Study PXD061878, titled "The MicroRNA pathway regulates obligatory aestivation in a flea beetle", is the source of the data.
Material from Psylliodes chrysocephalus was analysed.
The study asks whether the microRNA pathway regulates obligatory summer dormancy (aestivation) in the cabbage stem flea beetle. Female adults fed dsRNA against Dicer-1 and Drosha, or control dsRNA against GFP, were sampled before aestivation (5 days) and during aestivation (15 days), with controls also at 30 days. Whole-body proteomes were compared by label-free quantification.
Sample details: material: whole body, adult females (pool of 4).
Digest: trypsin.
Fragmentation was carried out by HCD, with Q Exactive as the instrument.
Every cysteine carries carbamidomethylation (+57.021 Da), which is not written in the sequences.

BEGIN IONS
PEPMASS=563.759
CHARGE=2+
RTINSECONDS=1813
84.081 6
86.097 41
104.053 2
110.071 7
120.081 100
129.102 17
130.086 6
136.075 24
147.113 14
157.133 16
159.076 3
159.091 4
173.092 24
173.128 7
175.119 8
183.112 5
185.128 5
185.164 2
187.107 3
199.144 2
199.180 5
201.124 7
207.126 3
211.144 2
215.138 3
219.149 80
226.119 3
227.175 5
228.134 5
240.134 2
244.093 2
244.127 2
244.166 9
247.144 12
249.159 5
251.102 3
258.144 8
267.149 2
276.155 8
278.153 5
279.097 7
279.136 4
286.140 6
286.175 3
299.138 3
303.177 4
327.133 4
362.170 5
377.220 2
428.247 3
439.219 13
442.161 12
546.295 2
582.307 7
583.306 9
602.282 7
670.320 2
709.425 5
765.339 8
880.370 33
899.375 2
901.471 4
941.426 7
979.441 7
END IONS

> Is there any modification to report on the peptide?
The answer is no.

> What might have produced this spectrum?
FVDYYYEK [almost certain, 99%]

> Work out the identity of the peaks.
immonium K-NH3	84.08
immonium F	120.08
y(1)-H2O+	129.10
y(1)-NH3+	130.09
immonium Y	136.08
y(1)+	147.11
a(2)+	219.15
b(2)+	247.14
internal DY-CO	251.10
y(2)-H2O+	258.14
y(2)+	276.16
internal DY	279.10
internal YY-CO	299.14
internal YY	327.13
b(3)+	362.17
y(3)+	439.22
internal DYY	442.16
y(4)+	602.28
y(5)+	765.34
y(6)+	880.37
y(7)+	979.44